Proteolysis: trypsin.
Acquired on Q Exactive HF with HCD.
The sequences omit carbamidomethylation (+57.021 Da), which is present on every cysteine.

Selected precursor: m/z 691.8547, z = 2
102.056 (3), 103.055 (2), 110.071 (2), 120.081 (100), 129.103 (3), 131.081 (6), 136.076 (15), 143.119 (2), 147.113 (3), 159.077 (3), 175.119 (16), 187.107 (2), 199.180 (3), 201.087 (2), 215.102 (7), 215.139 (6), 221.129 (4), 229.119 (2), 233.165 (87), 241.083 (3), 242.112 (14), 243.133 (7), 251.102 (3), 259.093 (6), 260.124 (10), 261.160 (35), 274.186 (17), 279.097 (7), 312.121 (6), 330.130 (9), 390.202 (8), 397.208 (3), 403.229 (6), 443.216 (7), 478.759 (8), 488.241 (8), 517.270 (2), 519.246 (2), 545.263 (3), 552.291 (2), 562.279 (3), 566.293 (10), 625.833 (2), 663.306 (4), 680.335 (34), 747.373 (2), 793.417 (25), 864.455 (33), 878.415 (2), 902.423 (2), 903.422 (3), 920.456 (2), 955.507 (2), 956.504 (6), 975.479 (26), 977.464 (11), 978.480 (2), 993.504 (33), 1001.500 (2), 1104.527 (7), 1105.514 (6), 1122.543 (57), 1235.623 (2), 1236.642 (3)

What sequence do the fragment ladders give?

The precursor, m/z 691.8547 with charge state 2+, has neutral mass 1381.695 Da.

y series, read from the C-terminus, starting from water plus a proton (19.018):
y1 175.119: +156.101 = R
y2 274.186: +99.067 = V
y3 403.229: +129.043 = E
y4 566.293: +163.064 = Y
y5 680.335: +114.042 = N
y6 793.417: +113.082 = L/I
y7 864.455: +71.038 = A
y8 993.504: +129.049 = E
y9 1122.543: +129.039 = E
y10 1235.623: +113.080 = L/I
Gap between the last y ion and the whole peptide (MH+): 147.08 = F

b series, read from the N-terminus, starting from a proton (1.007):
b2 261.160: +260.153 = a gap that fits F + L/I (order open)
b3 390.202: +129.042 = E
b4 519.246: +129.044 = E

The peptide matched here is FLEEAINYEVR; its mass is calculated as 1381.688 Da. The masses do not tell L from I, so that choice is not read from the ladders.

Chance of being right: 90%
Annotation: y1 at 175.119 | y2 at 274.186 | y3 at 403.229 | y4 at 566.293 | y5 at 680.335 | y6 at 793.417 | y7 at 864.455 | y8 at 993.504 | y9 at 1122.543 | y10 at 1235.623 | b2 at 261.160 | b3 at 390.202 | b4 at 519.246 | y5-NH3 at 663.306 | y8-H2O at 975.479 | y9-H2O at 1104.527 | y9-NH3 at 1105.514 | a2 at 233.165 | int(EA) at 201.087 | int(LE-CO) at 215.139 | int(EV) at 229.119 | int(EE-H2O) at 241.083 | int(LE) at 243.133 | int(EE) at 259.093 | int(EEA-H2O) at 312.121 | int(EEA) at 330.130 | int(LEEA) at 443.216 | E immonium at 102.056 | F immonium at 120.081 | Y immonium at 136.076